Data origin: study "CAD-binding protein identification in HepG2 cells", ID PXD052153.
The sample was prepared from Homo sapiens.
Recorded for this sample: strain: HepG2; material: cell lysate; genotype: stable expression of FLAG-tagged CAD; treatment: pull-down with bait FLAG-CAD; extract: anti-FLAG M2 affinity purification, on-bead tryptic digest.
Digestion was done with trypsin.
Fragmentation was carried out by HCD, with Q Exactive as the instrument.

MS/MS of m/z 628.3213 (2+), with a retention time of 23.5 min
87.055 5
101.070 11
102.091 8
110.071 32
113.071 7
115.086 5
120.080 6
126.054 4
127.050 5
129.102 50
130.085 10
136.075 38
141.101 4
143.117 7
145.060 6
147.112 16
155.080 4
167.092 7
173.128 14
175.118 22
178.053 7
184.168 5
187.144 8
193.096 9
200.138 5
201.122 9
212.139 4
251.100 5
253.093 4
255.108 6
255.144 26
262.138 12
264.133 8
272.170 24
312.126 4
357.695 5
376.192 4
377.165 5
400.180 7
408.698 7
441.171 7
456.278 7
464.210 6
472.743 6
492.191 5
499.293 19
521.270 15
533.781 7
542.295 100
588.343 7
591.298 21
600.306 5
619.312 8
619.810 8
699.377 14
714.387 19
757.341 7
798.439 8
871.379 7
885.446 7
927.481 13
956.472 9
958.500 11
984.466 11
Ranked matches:
#1 [+57.0215]-DREVAEGGLPR: tentative, 60%
#2 D[+57.0215]REVAEGGLPR: doubtful, 25%
From protein: Spindlin interactor and repressor of chromatin-binding protein (SPINDOC, Q9BUA3)
Identified fragments (best match): y1 (175.118), y2 (272.170), y5 (499.293), y7 (699.377), y8 (798.439), y9 (927.481), y10(2+) (542.295), b6 (757.341), b8 (871.379), b9 (984.466), y2-NH3 (255.144), y10-NH3(2+) (533.781), b2-NH3 (312.126), b3-NH3 (441.171), a1 (145.060), a9 (956.472), parent-H2O(2+) (619.312), parent-NH3(2+) (619.810)